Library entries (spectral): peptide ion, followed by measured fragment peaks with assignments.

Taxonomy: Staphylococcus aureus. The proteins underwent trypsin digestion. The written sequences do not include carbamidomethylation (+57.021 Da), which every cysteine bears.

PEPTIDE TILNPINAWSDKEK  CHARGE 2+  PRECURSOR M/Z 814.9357
112.051;4.0  120.081;6.0  129.103;6.9[y1-H2O]  136.062;4.9  136.076;4.1
152.056;6.0  169.134;6.3  173.128;3.9  178.054;4.7  183.112;3.9
183.149;5.9[internal PI-CO]  187.144;85.4[a2]  200.139;8.9[internal LN-CO]  210.026;8.7  211.143;4.1[internal PI]
215.139;70.7[b2]  228.134;21.1[internal LN]  266.151;4.5  276.154;3.8[y2]  325.186;11.1[internal LNP]
328.223;21.2[b3]  355.073;4.3  356.192;5.2  396.219;4.1  397.243;6.8
398.738;6.8  400.230;9.5  404.251;4.3[y3]  442.267;9.5[b4]  554.302;3.9
574.226;3.8  594.307;41.5[y10^2]  600.345;9.4  606.310;11.3[y5]  642.820;4.2[y11-NH3^2]
651.325;18.4[y11^2]  691.857;4.4  707.870;16.4[y12^2]  769.391;4.3  784.368;5.4
792.384;16.6[y6]  796.470;65.8  809.451;8.3  863.431;14.5[y7]  895.536;11.8
913.467;6.2  955.451;4.0  956.474;3.8  960.455;5.2  977.469;24.5[y8]
1041.512;6.1  1060.565;5.6  1090.548;8.9[y9]  1166.585;4.2  1169.611;6.2
1187.607;100.0[y10]  1217.546;5.7  1268.594;4.8  1272.667;16.9  1284.616;8.0[y11-NH3]
1301.646;32.7[y11]  1414.726;19.3[y12]  1433.666;3.8  1434.621;5.7
ID confidence: near certain, 99%